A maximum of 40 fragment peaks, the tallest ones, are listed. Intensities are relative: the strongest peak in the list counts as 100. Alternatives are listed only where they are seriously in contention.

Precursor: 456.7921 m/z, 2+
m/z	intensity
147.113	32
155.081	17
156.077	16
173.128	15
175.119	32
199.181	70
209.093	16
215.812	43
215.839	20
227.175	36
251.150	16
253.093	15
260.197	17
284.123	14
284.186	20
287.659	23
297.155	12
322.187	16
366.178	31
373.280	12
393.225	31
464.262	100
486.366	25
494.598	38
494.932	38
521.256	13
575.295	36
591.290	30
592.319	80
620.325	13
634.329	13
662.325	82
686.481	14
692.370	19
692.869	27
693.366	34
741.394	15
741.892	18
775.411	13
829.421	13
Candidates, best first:
#1 EPTVLLIK | highly likely
Precursor mass error: +0.5 ppm
Share of listed intensity explained: 10%
Bond coverage: 5 of 7
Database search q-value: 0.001
Protein: TBC1 domain family member 24 (TBC1D24, Q29RJ2)
Position in protein: 390-397
Neutral mass: 911.570 Da
Order taken from the database: E1-P2, T3-V4
Ions assigned: y_1 (147.113), y_4 (486.366), y_2 (260.197), b_2-H2O (209.093), y_6 (686.481), y_3 (373.280)
Probable co-eluting peptide: IHDPAGALQAAFR (3+, m/z 456.25): y_1 (175.119), b_2 (251.150), y_2 (322.187), b_3 (366.178), y_3 (393.225), y_4 (464.262), b_6 (591.290), y_5 (592.319), b_7 (662.325), b_8 (775.411)

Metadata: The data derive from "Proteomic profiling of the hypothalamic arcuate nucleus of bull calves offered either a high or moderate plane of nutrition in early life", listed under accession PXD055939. The sample under study is from Bos taurus. The sample: material: hypothalamic arcuate nucleus. Digested with trypsin. Acquisition: HCD on Q Exactive HF.